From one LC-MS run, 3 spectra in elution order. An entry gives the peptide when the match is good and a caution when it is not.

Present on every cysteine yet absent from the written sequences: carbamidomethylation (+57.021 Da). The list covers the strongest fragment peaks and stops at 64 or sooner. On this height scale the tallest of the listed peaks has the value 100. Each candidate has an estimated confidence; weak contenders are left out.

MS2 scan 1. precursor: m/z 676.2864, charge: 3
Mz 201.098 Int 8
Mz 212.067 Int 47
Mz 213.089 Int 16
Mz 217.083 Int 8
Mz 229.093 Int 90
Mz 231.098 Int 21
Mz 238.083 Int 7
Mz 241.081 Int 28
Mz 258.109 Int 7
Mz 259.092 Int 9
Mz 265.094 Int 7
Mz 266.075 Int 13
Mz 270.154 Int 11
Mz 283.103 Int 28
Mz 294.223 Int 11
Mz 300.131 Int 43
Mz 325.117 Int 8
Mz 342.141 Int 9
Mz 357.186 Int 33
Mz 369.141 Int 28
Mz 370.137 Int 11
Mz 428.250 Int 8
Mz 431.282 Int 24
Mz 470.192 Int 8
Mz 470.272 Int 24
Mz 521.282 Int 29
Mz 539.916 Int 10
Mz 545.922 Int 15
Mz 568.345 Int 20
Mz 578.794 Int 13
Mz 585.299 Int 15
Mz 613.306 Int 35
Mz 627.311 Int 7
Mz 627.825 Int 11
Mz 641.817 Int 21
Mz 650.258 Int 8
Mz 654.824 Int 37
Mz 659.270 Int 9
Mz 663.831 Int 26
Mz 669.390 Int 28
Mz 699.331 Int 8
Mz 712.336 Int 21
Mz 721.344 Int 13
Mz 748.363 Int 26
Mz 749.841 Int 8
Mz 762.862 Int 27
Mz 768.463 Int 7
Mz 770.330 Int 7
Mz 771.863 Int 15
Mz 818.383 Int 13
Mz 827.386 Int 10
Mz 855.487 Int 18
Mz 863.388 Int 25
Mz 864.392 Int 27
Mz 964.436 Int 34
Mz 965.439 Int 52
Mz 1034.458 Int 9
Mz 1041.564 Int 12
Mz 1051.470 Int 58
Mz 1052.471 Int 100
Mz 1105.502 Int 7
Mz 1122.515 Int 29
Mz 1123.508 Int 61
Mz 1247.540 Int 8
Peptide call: EEQTDTS[Phospho]DGESVTHHIR[Label:13C(6)]
Confidence: highly likely
Formula: C71[13C]6H122N25O37P; Cleavages seen: 10 of 16; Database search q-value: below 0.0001
Fragment ions:
  613.306 y11-H3PO4^2+
  521.282 y9^2+
  369.141 b3-H2O
  669.390 y5
  241.081 b2-H2O
  663.831 y12-H3PO4^2+
  431.282 y3
  231.098 a2
  568.345 y4
  855.487 y7
  771.863 y14-H3PO4^2+
  578.794 y10^2+
  721.344 y13-H3PO4^2+
  1041.564 y9
  294.223 y2
  259.092 b2
  470.192 b4-H2O
  428.250 y7^2+
  770.330 y13^2+
  768.463 y6

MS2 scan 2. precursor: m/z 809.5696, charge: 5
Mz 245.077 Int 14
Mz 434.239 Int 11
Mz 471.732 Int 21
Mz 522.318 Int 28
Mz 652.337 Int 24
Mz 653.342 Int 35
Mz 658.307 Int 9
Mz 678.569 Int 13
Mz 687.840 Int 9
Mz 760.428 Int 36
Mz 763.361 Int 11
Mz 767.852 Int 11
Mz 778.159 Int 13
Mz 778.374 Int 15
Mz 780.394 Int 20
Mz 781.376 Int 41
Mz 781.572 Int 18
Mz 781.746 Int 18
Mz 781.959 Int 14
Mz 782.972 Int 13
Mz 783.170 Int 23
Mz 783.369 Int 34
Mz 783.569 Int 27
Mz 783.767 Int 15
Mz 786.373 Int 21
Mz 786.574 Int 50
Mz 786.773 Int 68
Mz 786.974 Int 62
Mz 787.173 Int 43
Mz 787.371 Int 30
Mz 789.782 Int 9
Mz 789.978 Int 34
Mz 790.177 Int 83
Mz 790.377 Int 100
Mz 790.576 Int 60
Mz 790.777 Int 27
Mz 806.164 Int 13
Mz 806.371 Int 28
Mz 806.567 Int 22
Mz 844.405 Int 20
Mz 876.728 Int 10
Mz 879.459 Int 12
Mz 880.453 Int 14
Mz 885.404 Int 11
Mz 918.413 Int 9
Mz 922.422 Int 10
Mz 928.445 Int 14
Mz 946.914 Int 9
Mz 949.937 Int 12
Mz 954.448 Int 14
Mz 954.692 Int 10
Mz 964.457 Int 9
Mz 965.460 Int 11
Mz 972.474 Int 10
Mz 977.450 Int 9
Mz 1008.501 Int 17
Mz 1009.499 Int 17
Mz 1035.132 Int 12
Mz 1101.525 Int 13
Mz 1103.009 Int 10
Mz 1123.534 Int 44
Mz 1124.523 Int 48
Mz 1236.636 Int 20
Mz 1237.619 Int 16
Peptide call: K[Label:2H(4)]ELNSNHDGADETS[Phospho]EK[Label:2H(4)]EQQEAIEHIDEVQNEIDR[Label:13C(6)]
Confidence: less likely
Also possible: K[Label:2H(4)]ELNS[Phospho]NHDGADETSEK[Label:2H(4)]EQQEAIEHIDEVQNEIDR[Label:13C(6)] (less likely); K[Label:2H(4)]ELNSNHDGADET[Phospho]SEK[Label:2H(4)]EQQEAIEHIDEVQNEIDR[Label:13C(6)] (less likely)
Too few site-determining ions to place the modification firmly.
Fragment ions, taking the likeliest candidate:
  790.377 p-H3PO4^5+ M+2
  790.177 p-H3PO4^5+ M+1
  790.576 p-H3PO4^5+ M+3
  1123.534 y9
  789.978 p-H3PO4^5+
  806.371 p-NH3^5+ M+1
  652.337 y5
  806.567 p-NH3^5+ M+2
  471.732 b8^2+
  780.394 y6
  1009.499 y8 M+1
  1008.501 y8
  806.164 p-NH3^5+
  879.459 y7
  763.361 y6-NH3
  972.474 y16^2+

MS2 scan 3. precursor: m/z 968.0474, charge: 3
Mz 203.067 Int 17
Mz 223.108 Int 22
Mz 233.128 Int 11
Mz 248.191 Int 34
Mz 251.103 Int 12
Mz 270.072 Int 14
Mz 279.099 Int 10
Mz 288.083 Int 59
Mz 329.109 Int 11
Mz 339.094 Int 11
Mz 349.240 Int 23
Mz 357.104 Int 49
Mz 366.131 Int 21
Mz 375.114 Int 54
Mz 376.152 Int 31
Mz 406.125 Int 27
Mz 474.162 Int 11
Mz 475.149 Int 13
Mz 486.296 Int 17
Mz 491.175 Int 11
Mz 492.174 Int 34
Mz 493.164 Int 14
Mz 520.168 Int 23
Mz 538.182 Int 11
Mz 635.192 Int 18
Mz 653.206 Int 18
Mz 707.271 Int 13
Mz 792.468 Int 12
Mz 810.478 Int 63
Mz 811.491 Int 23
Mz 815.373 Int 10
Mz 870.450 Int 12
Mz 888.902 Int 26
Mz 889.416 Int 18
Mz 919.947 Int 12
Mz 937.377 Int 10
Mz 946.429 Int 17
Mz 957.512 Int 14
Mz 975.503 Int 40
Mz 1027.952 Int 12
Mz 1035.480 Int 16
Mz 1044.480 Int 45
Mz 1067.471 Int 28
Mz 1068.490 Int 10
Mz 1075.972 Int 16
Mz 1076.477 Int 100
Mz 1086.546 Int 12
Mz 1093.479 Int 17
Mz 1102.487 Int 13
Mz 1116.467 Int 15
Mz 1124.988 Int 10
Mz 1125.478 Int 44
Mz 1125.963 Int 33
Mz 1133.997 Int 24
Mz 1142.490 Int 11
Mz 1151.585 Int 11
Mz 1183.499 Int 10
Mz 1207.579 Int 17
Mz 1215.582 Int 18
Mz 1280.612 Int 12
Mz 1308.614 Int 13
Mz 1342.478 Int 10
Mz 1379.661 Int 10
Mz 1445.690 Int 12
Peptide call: DGDSYDPYDFS[Phospho]DTEEEM[Oxidation]PQVHTPK[Label:2H(4)]
Confidence: highly likely
Formula: C120H165[2H]4N28O52PS; Cleavages seen: 11 of 23; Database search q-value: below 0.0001
Fragment ions:
  1076.477 y18-H3PO4^2+
  810.478 y7
  288.083 b3
  375.114 b4
  357.104 b4-H2O
  1125.478 y18^2+
  248.191 y2
  376.152 internal YDP
  406.125 internal EEM[Oxidation]
  888.902 y15-H3PO4^2+
  1133.997 y19-H3PO4^2+
  520.168 b5-H2O
  349.240 y3
  223.108 internal SY-CO
  366.131 internal DSY
  653.206 b6
  635.192 b6-H2O
  946.429 y16-H3PO4^2+
  203.067 internal DS
  486.296 y4
  1116.467 y18-H2O^2+
  270.072 b3-H2O
  957.512 y8
  1086.546 y9
  792.468 y7-H2O
  1027.952 y17-H3PO4^2+
  1445.690 y12
  251.103 internal SY
  491.175 internal DPYD
  538.182 b5
  815.373 y14-H3PO4^2+
  279.099 internal YD

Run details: The sample was taken from Homo sapiens. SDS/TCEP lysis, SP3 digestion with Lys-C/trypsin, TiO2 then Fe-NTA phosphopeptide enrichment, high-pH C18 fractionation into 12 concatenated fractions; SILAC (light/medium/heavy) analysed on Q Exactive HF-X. Experimental condition: strain: Jurkat (CD22BBz CAR clone) co-incubated with NALM6; material: cells; time: 15 min co-incubation; extract: phosphopeptides (TiO2 and Fe-NTA enrichment); fraction: high pH fraction 5. Digestion of the proteins employed trypsin. Recorded with HCD fragmentation (instrument: Q Exactive HF-X).